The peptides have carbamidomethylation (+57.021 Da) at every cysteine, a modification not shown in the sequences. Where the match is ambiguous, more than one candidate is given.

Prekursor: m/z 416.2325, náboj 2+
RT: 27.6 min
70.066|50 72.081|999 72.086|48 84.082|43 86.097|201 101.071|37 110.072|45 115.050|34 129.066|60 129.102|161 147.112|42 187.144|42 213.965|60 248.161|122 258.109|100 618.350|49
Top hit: GGVGAELTK, probability 0.99
Mods: none
Calculated mass: 830.4498 Da
Error: +0.8 ppm
Bonds covered: 4 of 8
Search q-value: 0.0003
Precursor neutral mass: 830.450 Da
Fragment assignments: 147.112 = y1, 248.161 = y2, 618.350 = y6, 115.050 = b2, 129.102 = y1-H2O, 101.071 = internal-GA-CO, 129.066 = internal-GA, 258.109 = internal-GAE, 72.081 = imm(V), 84.082 = imm(K-NH3), 86.097 = imm(L/I)

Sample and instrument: Sample from Microbacterium sp. LEw-1055. Sample details: strain: Viu22. The protease here was trypsin. Mass spectrometer used: Q Exactive HF.